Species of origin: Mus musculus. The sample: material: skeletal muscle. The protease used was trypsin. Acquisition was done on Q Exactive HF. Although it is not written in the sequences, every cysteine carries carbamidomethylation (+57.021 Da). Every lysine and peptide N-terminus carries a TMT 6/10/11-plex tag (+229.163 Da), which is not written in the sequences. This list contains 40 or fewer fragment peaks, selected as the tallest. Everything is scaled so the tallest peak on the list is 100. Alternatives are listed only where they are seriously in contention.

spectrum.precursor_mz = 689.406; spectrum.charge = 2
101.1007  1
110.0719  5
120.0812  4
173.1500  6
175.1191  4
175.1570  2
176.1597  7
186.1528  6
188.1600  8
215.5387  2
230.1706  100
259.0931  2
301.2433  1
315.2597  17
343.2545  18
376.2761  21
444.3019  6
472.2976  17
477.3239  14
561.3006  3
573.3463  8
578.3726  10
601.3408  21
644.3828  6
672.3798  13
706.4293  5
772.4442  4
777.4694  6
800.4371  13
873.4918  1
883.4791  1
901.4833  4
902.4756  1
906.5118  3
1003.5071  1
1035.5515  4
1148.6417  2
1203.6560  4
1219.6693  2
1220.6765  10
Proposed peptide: LEEAQTTK (very high, 99%)
Mods: only the fixed ones | Share of listed intensity explained: 81% | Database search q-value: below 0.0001 | Protein: Isoform 3 of Titin (Ttn, A2ASS6-3) | Organism: Mus musculus | Residues the ladder does not order: none
Peaks accounted for: y1 +K at 376.2761, y2 +T at 477.3239, y3 +T at 578.3726, y4 +Q at 706.4293, y5 +A at 777.4694, y6 +E at 906.5118, y7 +E at 1035.5515, b1 +L at 343.2545, b2 +E at 472.2976, b3 +E at 601.3408, b4 +A at 672.3798, b5 +Q at 800.4371, b6 +T at 901.4833, b6-H2O at 883.4791, a1 at 315.2597, a2 at 444.3019, a3 at 573.3463, a4 at 644.3828, a5 at 772.4442, a6 at 873.4918, int EE at 259.0931, intact tag at 230.1706